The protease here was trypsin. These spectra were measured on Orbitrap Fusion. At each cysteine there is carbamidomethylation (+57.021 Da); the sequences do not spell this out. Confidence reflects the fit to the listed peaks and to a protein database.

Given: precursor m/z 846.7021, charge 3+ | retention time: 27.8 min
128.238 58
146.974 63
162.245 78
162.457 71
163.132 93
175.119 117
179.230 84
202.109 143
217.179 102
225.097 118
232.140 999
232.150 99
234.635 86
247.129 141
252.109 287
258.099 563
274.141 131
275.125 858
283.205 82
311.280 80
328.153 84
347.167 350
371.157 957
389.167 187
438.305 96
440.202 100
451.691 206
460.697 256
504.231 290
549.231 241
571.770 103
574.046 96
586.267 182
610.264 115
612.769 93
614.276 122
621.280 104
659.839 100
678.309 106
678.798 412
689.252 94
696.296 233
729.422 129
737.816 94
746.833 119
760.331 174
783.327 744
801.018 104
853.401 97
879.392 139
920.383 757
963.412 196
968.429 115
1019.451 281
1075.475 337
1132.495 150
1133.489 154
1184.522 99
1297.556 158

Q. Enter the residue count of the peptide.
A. Its length is 21 residues.

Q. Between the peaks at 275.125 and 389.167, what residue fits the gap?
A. For a gap of 114.042, the match is asparagine (N), with residue mass 114.043.

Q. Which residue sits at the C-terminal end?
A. That is arginine (R).

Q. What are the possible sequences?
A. HHNPQHQQYAN(deam)YVHSFSDDGR
Posterior probability: 0.98

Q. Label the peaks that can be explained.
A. 175.119: y1 | 225.097: internal HS | 232.140: y2 | 247.129: a2 | 252.109: internal HN | 275.125: b2 | 347.167: y3 | 371.157: b3-H2O | 389.167: b3 | 440.202: b7 2+ | 451.691: y8-H2O 2+ | 460.697: y8 2+ | 504.231: b8 2+ | 549.231: y5 | 612.769: b10-NH3 2+ | 614.276: b5 | 621.280: b10 2+ | 678.798: b11 2+ | 696.296: y6 | 760.331: b12 2+ | 783.327: y7 | 801.018: y20 3+ | 879.392: b7 | 920.383: y8 | 1019.451: y9 | 1075.475: y18 2+ | 1132.495: y19 2+ | 1297.556: y11